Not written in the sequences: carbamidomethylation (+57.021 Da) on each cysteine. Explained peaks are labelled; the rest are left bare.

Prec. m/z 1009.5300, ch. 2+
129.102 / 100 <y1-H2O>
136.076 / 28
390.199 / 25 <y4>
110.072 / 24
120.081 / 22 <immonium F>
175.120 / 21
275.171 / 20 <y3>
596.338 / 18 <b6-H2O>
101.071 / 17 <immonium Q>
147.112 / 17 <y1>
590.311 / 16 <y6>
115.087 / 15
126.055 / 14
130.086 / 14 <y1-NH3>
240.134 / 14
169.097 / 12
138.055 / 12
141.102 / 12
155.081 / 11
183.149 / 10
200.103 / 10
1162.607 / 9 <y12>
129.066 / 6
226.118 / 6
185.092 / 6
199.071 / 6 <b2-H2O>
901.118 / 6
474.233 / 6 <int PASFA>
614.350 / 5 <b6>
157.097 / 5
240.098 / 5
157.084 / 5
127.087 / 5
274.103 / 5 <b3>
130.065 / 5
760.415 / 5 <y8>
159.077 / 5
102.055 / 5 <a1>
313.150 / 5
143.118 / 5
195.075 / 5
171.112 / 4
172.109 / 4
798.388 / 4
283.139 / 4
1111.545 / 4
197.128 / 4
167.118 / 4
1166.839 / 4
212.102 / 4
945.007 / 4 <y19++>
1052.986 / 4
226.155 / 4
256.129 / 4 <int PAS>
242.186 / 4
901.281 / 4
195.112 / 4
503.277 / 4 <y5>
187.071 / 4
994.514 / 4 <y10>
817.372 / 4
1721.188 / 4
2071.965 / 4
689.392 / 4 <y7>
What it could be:
1. ESGLKVNQPASFAVSLN[Deamidated]GAK (prob. 0.99)
Modified residues: deamidation on N17 | Calculated monoisotopic mass: 2017.0480 Da | Explained intensity: 49% | Species: Homo sapiens

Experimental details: The specimen is from Homo sapiens. Method used for fragmentation: HCD.